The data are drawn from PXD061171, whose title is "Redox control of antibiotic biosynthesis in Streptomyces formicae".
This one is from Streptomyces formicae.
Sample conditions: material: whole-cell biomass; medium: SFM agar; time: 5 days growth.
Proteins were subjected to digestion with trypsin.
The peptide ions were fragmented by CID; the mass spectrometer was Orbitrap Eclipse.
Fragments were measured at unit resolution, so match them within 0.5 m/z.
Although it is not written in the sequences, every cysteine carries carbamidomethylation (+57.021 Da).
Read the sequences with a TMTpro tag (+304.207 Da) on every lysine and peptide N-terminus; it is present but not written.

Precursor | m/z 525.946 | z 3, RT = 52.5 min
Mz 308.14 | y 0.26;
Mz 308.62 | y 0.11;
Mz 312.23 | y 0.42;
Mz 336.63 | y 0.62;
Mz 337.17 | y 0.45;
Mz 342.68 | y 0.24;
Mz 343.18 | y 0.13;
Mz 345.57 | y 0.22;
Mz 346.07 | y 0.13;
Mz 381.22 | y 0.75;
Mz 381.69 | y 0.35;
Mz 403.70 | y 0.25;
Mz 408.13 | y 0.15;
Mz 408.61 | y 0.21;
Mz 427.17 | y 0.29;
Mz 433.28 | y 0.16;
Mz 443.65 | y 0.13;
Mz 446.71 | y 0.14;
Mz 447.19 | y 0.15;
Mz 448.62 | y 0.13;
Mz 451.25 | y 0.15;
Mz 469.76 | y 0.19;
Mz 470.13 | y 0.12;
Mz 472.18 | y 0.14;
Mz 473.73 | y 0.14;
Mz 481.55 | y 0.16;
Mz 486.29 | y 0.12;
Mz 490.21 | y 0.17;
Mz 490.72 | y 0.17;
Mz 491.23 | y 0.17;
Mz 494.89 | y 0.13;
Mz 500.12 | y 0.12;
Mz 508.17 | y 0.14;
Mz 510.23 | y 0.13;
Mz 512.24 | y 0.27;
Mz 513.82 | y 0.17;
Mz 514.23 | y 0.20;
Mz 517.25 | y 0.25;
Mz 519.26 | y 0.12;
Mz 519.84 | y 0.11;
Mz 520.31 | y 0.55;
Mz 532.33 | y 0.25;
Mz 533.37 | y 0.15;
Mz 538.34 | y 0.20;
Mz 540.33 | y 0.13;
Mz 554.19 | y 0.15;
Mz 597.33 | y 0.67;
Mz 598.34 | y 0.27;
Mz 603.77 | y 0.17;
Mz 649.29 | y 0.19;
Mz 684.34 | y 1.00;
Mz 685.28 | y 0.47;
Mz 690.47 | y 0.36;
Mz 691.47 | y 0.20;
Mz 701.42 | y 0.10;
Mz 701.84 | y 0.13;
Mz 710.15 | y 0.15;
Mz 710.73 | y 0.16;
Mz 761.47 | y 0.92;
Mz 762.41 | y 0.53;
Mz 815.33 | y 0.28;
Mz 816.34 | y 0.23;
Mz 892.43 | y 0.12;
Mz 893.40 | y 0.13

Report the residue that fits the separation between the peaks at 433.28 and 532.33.
Subtraction gives 99.05, which matches the residue mass of valine (V) (99.07).

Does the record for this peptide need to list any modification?
No modification to report.

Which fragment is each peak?
312.23,y2
427.17,y3
540.33,y4
597.33,y5
684.34,y6
342.68,y6^2
815.33,y7
408.13,y7^2
443.65,y8^2
472.18,y9^2
433.28,b2
532.33,b3
690.47,b5
761.47,b6
381.22,b6^2
892.43,b7
446.71,b7^2
701.42,b12^2
520.31,prec-H2O^3
598.34,y5 isotope
685.28,y6 isotope
691.47,b5 isotope
762.41,b6 isotope

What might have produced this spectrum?
GAVTGAMSGIDHR (prob. 99%)

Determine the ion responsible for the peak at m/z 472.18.
The identity of the m/z 472.18 peak is y9^2: the last 9 residues (GAMSGIDHR), charge 2+.